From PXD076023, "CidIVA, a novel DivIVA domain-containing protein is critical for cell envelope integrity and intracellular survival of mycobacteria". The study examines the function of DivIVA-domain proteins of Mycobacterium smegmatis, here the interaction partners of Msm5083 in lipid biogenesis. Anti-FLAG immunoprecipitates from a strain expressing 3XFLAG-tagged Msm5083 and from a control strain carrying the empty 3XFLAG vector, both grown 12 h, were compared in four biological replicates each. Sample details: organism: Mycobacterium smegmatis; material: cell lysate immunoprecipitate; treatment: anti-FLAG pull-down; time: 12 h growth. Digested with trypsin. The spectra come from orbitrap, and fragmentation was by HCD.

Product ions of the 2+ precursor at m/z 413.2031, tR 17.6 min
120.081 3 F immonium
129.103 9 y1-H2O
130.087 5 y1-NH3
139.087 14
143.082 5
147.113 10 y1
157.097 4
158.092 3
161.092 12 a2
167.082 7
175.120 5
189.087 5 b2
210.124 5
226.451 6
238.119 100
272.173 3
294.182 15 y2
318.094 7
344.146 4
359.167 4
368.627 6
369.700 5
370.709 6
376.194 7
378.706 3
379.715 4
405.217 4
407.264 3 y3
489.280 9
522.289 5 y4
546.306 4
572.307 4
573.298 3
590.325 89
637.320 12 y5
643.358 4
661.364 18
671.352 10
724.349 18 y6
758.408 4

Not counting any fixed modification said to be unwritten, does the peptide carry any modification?
No, none to report.

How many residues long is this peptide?
The peptide has 7 residues.

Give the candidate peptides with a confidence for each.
{"TSDDIFK": 0.99}

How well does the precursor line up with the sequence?
The error is +0.1 ppm relative to the theoretical m/z of 413.2031.

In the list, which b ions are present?
b2.